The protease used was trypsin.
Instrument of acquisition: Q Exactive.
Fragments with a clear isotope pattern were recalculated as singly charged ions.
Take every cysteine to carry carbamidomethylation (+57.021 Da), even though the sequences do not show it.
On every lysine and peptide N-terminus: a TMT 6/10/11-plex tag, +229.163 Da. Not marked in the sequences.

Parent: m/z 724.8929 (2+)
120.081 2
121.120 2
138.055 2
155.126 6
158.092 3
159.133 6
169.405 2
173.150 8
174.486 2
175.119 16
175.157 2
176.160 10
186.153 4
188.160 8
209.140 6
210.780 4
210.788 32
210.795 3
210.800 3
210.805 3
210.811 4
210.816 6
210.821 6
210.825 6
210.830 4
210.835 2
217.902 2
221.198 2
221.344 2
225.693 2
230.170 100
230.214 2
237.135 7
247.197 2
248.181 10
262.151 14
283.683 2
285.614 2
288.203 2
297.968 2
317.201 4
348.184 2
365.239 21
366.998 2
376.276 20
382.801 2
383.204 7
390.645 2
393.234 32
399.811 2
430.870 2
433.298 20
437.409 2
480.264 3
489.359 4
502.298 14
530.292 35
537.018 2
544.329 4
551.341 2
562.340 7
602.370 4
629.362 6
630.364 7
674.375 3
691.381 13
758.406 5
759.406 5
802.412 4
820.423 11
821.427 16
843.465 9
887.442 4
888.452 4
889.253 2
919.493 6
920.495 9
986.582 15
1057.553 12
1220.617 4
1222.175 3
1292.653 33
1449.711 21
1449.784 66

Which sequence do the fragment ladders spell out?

With a charge of 2+, the precursor at m/z 724.8929 amounts to 1447.771 Da as a neutral molecule.

y ladder (C-terminus first), start = water + proton (19.018):
y1 376.276: +357.258 = K(+229.16)
y2 433.298: +57.022 = G
y3 562.340: +129.042 = E
y4 691.381: +129.041 = E
y5 820.423: +129.042 = E
y6 919.493: +99.070 = V
Step from the last y ion to MH+: 529.29 = tentatively H + Y, or N + W, after taking off the terminal +229.16, order unknown

b ladder (N-terminus first), start = proton (1.007):
b1 393.234: +392.227 = Y with the terminal +229.16
b2 530.292: +137.058 = H
b3 629.362: +99.070 = V
b4 758.406: +129.044 = E
b5 887.442: +129.036 = E
From the last b ion to the whole peptide (MH+ - H2O): 543.33 = tentatively K(+229.16) + W, order unknown

Match: YHVEEEGK, calculated mass 1447.771 Da.

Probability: 99%
Assigned peaks:
tag ion 230.17
a1 365.24
y1 376.28
b1 393.23
y2 433.30
a2 502.30
b2 530.29
y3-18 544.33
y3 562.34
b3 629.36
y4 691.38
b4 758.41
y5-18 802.41
y5 820.42
b5 887.44
b5 M+1 888.45
y6 919.49